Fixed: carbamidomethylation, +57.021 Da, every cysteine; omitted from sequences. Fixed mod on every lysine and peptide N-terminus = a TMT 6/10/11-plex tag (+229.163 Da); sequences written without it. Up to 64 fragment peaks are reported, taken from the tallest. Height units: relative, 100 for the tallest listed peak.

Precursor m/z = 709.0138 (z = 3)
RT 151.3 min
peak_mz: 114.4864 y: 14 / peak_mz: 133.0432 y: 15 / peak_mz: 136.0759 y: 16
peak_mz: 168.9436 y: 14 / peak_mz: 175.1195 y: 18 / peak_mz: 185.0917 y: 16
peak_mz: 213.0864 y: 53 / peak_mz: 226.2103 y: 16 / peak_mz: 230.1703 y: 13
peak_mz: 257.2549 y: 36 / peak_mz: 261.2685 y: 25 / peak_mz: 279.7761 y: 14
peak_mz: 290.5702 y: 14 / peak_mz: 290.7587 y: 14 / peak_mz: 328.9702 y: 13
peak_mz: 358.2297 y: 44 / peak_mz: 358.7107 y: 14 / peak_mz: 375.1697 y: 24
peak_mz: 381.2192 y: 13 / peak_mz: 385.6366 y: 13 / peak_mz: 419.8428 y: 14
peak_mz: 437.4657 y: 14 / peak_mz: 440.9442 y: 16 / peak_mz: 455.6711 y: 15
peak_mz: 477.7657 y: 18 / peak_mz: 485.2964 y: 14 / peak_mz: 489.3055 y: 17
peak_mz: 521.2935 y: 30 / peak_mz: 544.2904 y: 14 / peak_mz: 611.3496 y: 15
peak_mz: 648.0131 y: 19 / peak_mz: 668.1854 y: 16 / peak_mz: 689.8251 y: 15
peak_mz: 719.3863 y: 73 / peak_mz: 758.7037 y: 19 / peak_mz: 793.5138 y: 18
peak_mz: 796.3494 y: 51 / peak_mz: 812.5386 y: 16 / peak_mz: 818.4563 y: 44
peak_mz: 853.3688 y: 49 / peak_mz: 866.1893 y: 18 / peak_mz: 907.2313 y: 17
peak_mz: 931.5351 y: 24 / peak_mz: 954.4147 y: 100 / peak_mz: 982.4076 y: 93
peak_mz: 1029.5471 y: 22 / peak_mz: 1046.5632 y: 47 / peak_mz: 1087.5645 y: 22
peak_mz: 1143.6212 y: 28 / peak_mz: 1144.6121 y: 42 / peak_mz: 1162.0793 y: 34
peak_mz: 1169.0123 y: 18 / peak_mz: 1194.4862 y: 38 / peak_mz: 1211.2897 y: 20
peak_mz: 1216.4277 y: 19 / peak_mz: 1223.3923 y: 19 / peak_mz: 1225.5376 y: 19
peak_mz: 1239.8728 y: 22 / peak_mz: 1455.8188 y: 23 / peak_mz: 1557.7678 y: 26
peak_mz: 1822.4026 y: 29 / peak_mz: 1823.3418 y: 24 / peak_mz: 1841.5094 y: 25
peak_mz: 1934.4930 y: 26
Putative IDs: {"QYCDGEPDIVTCLVAR": 0.99}
Monoisotopic mass: 2124.0183 Da | Protein's organism: Mytilus galloprovincialis | Precursor neutral mass: 2124.020 Da
Assigned peaks: 133.0432: imm. C(cam); 136.0759: imm. Y; 175.1195: y1; 230.1703: tag ion; 358.2297: b1; 375.1697: int TCL; 521.2935: b2; 719.3863: y6; 796.3494: b4; 818.4563: y7; 853.3688: b5; 931.5351: y8; 954.4147: a6; 982.4076: b6; 1029.5471: y9-NH3; 1046.5632: y9; 1143.6212: y10; 1194.4862: b8

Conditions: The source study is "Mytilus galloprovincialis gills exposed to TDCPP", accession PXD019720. The sample was taken from Mytilus galloprovincialis. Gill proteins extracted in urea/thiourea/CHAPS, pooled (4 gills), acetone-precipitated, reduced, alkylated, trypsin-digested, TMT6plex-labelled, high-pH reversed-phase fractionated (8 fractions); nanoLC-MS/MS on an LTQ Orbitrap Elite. Sample details: run type: fraction series; material: gills; mixed conditions: control, solvent control (acetone) and TDCPP 10 µg/L at 7 and 28 days; extract: high pH reversed-phase peptide fraction; fraction: fraction 3. The peptides come from proteins digested with trypsin. Acquired on LTQ Orbitrap Elite.